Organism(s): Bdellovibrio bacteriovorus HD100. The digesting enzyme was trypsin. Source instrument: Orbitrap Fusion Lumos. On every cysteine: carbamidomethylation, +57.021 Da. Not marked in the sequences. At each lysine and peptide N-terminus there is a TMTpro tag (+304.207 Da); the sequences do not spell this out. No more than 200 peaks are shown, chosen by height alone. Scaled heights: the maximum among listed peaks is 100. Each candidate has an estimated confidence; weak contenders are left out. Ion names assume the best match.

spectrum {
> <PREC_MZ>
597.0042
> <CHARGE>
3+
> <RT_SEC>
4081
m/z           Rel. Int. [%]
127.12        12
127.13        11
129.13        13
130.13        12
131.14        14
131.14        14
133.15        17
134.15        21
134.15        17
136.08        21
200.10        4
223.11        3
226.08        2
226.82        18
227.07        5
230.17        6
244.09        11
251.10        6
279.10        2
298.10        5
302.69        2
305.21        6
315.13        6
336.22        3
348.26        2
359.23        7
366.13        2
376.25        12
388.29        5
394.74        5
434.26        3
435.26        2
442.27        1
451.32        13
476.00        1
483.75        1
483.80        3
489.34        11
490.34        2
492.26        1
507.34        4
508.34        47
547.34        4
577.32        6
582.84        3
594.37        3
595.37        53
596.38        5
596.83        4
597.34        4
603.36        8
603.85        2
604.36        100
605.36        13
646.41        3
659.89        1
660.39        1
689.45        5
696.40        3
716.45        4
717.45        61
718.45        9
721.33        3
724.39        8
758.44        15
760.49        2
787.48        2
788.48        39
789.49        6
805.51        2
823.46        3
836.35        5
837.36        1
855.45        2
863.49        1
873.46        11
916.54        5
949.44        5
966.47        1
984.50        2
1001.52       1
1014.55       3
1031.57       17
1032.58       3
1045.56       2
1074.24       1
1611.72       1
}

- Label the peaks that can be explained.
  451.32 [y1 +K], 508.34 [y2 +G], 595.37 [y3 +S], 758.44 [y4 +Y], 873.46 [y5 +D], 1001.52 [y6 +Q], 376.25 [b1 +A], 489.34 [b2 +L], 604.36 [b3 +D], 717.45 [b4 +L], 788.48 [b5 +A], 916.54 [b6 +Q], 1031.57 [b7 +D], 855.45 [y5-H2O], 984.50 [y6-NH3], 492.26 [y6-H2O²⁺], 1014.55 [b7-NH3], 348.26 [a1], 689.45 [a4], 760.49 [a5], 200.10 [internal AQ], 223.11 [internal YS-CO], 244.09 [internal QD], 251.10 [internal YS], 279.10 [internal DY], 315.13 [internal AQD], 366.13 [internal DYS], 136.08 [imm(Y)], 305.21 [whole tag], 127.12 [reporter ion], 127.13 [reporter ion], 129.13 [reporter ion], 130.13 [reporter ion], 131.14 [reporter ion], 131.14 [reporter ion], 133.15 [reporter ion], 134.15 [reporter ion], 134.15 [reporter ion], 490.34 [b2 isotope], 596.38 [y3 isotope], 605.36 [b3 isotope], 718.45 [b4 isotope], 789.49 [b5 isotope], 1032.58 [b7 isotope]

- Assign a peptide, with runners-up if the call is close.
  ALDLAQDYSGK
Reliability: 0.99

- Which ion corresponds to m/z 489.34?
  m/z 489.34 = b2; the first 2 residues (AL), charge 1+.

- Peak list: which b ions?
  b1, b2, b3, b4, b5, b6 and b7.

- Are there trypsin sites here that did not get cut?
  None present.

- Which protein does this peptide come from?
  Probable acyl-CoA dehydrogenase (Bd2924, Q6MJ59), residues 313 to 323.